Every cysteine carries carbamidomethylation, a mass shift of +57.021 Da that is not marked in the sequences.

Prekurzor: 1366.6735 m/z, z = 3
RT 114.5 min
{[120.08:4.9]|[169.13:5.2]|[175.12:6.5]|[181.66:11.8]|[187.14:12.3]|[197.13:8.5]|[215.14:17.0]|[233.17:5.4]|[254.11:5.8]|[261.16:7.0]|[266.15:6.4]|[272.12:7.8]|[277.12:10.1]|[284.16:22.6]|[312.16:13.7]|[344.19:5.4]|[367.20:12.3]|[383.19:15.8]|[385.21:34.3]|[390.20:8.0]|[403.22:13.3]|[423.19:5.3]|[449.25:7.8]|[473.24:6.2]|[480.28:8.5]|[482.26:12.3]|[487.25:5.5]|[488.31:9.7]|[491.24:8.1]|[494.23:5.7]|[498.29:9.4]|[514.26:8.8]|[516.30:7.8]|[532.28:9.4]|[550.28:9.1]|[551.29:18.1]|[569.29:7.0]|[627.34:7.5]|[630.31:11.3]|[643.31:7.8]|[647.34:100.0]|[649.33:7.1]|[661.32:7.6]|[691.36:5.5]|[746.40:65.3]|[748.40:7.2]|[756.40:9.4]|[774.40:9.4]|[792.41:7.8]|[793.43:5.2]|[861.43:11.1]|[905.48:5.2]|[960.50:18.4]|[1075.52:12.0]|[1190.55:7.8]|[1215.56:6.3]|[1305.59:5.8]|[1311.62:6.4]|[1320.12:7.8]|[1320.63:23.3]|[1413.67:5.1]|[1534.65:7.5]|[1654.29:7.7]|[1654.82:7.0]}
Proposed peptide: LTSTLFEPVDAVSVPLHTNGATLSIGGDDDDVDVPPFMR
Confidence: 0.90
Elemental formula: C180H281N45O62S; Precursor error: +1.2 ppm; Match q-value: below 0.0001; Protein match: Cell division protein FtsZ (ftsZ, P9WN95); Residues: 340-378; Species: Mycobacterium tuberculosis; Order not fixed by the main ion series: L1-T2, S3-T4, F6-E7, P8-V14, P15-I25, G26-D28, P36-M38
Matched peaks: [(120.08, "Imm-F"), (175.12, "y1+"), (187.14, "a2+"), (197.13, "b2-H2O+"), (215.14, "b2+"), (233.17, "int LF-CO"), (261.16, "int LF"), (277.12, "int FE"), (284.16, "b3-H2O+"), (312.16, "int PVD"), (383.19, "int PVDA"), (385.21, "b4-H2O+"), (390.20, "int LFE"), (403.22, "b4+"), (473.24, "int FEPV"), (482.26, "int PVDAV"), (487.25, "int LFEP"), (488.31, "a5+"), (498.29, "b5-H2O+"), (516.30, "b5+"), (550.28, "y4+"), (569.29, "int PVDAVS"), (630.31, "y5-NH3+"), (647.34, "y5+"), (746.40, "y6+"), (774.40, "b7-H2O+"), (792.41, "b7+"), (861.43, "y7+"), (960.50, "y8+"), (1075.52, "y9+"), (1190.55, "y10+"), (1305.59, "y11+"), (1311.62, "y25-NH3++"), (1320.12, "y25++"), (1320.63, "y25++ M+1"), (1534.65, "y14+")]

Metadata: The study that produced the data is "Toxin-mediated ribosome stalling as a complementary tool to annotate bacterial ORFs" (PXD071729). The material is from Mycobacterium tuberculosis H37Rv. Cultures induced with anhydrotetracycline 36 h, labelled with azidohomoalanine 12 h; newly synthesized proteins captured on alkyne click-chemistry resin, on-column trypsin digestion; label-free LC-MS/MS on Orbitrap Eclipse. The enzyme used for digestion was trypsin. The instrument in this experiment was Orbitrap Eclipse.